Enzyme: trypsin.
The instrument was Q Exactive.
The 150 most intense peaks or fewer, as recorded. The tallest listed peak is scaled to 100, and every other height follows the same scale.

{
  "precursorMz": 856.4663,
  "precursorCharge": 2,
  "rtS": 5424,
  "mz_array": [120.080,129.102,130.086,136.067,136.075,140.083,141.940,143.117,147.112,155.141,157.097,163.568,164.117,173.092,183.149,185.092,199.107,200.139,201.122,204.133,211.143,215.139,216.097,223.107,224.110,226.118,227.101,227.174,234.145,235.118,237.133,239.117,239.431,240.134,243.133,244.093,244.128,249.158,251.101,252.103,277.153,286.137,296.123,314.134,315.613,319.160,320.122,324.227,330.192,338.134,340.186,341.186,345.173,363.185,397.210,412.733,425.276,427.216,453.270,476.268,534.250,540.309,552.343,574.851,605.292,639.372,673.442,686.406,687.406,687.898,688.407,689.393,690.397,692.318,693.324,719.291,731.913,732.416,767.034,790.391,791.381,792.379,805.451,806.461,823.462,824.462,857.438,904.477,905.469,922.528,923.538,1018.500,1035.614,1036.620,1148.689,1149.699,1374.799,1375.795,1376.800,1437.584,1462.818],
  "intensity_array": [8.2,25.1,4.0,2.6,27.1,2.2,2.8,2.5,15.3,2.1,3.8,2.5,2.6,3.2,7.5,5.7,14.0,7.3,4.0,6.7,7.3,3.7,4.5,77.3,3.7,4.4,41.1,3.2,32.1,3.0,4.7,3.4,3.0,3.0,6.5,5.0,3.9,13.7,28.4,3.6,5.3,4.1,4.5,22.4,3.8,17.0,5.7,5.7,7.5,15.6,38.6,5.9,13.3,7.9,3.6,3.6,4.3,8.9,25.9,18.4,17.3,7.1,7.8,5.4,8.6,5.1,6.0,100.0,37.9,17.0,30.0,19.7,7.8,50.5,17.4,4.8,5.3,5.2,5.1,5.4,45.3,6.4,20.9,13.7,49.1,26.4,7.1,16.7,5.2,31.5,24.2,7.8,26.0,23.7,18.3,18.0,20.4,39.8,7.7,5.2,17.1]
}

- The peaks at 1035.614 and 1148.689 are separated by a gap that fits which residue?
  Gap of 113.075 observed, consistent with residue mass 113.084 for leucine or isoleucine (L/I).

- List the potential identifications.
  SYSPELIVHPILESK
How sure: very strong, 99%
Next best: n/a

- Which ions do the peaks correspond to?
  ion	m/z
y1-H2O	129.102
y1-NH3	130.086
Imm-Y	136.075
y1	147.112
internal SP-CO	157.097
internal PI-CO	183.149
internal SP	185.092
internal PE-CO	199.107
internal PI	211.143
internal EL-CO	215.139
a2	223.107
a2+i	224.110
internal PE	227.101
internal LI	227.174
y2	234.145
internal HP	235.118
internal VH	237.133
internal EL	243.133
b2	251.101
b2+i	252.103
internal SPE-H2O	296.123
internal SPE	314.134
b3-H2O	320.122
internal PIL	324.227
b3	338.134
internal PEL	340.186
internal PEL+i	341.186
y3-H2O	345.173
y3	363.185
internal SPEL	427.216
internal PELI	453.270
y4	476.268
y10^2	574.851
y11^2	639.372
y6	686.406
y6+i	687.406
y12^2	687.898
y6+2i	688.407
internal PELIVH	689.393
internal PELIVH+i	690.397
b7	790.391
y7-H2O	805.451
y7-H2O+i	806.461
y7	823.462
y7+i	824.462
y8	922.528
y8+i	923.538
y9	1035.614
y9+i	1036.620
y10	1148.689
y10+i	1149.699
y12	1374.799

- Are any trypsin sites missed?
  The peptide contains none.

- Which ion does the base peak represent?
  mz=686.406; ion=y6; description=the last 6 residues (PILESK), charge 1+

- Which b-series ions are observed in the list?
  b2, b3 and b7.